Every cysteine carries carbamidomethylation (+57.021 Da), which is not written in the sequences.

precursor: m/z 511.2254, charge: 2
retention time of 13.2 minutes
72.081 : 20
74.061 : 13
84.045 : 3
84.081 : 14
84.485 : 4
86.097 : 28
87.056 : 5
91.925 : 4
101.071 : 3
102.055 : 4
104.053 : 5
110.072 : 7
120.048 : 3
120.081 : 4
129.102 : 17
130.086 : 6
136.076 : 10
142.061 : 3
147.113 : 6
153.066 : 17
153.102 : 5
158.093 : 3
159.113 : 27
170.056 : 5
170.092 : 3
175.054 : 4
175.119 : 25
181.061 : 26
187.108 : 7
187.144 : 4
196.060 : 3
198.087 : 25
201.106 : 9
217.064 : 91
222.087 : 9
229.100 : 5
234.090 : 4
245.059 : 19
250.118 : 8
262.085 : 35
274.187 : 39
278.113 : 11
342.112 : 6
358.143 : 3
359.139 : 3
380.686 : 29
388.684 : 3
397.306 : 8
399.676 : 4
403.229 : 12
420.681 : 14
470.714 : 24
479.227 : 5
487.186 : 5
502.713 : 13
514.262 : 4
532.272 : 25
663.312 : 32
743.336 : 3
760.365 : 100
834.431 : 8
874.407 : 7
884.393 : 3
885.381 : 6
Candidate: M[Oxidation]NPMEEVR (confidence 99%)
PTMs: oxidation on M1 | Chemical formula: C40H68N12O15S2 | Precursor error: -0.6 ppm | Intensity explained: 52% | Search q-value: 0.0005 | Protein match: Large ribosomal subunit protein uL5 (rpl5, O26124) | Precursor neutral mass: 1020.436 Da | Order not shown by the fragments: none
What each peak is:
mz,ion
175.119,y1
274.187,y2
403.229,y3
532.272,y4
663.312,y5
760.365,y6
380.686,y6(2+)
874.407,y7
262.085,b2
359.139,b3
158.093,y1-NH3
514.262,y4-H2O
743.336,y6-NH3
198.087,b2-CH4SO
245.059,b2-NH3
342.112,b3-NH3
120.048,a1
234.090,a2
479.227,precursor-CH4SO(2+)
502.713,precursor-NH3(2+)
201.106,PM-CO internal
229.100,PM internal
358.143,PME internal
487.186,PMEE internal
72.081,imm V
84.045,imm E-H2O
87.056,imm N
102.055,imm E
104.053,imm M

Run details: The sample: organism: SEM1b microbial consortium (Ruminiclostridium thermocellum, Coprothermobacter proteolyticus, Methanothermobacter thermautotrophicus and others); material: cells from culture; medium: spruce cellulose medium; time: 13 h. Proteins were proteolysed with trypsin. Fragmentation by HCD; spectra measured on Q Exactive.